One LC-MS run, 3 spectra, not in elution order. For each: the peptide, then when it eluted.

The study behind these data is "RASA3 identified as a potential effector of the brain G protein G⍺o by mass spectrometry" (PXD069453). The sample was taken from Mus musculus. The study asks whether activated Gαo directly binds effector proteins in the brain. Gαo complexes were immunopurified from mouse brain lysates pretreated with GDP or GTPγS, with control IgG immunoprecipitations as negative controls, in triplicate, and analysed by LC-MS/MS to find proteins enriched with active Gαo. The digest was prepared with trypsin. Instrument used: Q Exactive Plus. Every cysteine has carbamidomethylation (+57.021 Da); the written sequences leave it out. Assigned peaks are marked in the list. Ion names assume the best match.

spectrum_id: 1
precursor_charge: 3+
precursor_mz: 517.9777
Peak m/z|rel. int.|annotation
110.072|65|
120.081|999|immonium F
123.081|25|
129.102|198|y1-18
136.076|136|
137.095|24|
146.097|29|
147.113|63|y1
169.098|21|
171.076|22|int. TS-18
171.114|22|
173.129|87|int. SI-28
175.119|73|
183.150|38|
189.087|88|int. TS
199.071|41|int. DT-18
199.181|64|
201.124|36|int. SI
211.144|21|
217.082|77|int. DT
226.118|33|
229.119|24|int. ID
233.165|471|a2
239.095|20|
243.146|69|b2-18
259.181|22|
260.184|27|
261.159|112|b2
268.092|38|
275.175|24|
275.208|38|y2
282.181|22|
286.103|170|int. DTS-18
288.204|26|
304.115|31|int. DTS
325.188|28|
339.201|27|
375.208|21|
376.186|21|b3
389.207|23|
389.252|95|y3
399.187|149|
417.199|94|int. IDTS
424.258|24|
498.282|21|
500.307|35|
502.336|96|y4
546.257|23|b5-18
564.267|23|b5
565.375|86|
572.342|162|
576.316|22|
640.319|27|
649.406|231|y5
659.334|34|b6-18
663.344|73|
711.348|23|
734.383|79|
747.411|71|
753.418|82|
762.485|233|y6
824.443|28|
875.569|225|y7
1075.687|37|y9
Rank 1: FIDTSIILFLNKK - secure, 99%
Eluted at 153.0 min

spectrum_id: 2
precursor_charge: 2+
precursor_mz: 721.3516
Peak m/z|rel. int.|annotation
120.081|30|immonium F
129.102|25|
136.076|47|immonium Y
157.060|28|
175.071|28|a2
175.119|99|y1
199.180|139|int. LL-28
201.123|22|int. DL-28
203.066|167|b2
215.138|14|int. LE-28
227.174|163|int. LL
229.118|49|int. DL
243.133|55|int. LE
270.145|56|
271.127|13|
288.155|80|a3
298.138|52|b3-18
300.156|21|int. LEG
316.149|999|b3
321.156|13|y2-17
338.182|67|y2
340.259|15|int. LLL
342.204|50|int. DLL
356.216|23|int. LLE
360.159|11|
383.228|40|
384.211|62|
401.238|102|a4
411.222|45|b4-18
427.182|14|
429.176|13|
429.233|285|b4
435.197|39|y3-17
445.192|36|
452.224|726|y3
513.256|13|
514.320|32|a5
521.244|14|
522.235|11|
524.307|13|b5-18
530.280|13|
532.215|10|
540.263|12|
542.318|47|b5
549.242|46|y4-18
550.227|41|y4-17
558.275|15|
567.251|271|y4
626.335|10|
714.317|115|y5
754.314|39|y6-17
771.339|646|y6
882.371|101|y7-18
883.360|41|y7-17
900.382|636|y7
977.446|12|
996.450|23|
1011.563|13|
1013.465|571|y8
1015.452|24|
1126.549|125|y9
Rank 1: SDLLLEGFN[+0.9840]NYR - secure, 98%
Eluted at 126.2 min

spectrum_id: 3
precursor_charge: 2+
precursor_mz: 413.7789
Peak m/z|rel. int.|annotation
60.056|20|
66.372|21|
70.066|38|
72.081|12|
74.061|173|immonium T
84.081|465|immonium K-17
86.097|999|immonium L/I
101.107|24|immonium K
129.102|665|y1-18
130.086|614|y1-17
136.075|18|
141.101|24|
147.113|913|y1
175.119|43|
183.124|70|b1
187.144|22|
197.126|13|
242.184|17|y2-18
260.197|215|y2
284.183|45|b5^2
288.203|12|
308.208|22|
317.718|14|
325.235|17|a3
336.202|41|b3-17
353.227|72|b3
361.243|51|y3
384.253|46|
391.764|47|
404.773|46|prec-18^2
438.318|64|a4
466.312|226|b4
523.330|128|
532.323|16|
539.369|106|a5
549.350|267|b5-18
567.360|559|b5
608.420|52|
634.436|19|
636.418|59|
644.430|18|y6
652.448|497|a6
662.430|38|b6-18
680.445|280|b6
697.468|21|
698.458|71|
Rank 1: [+26.0157]-RGILTLK - probable, 85%; other - outside chance, 15%
Eluted at 69.6 min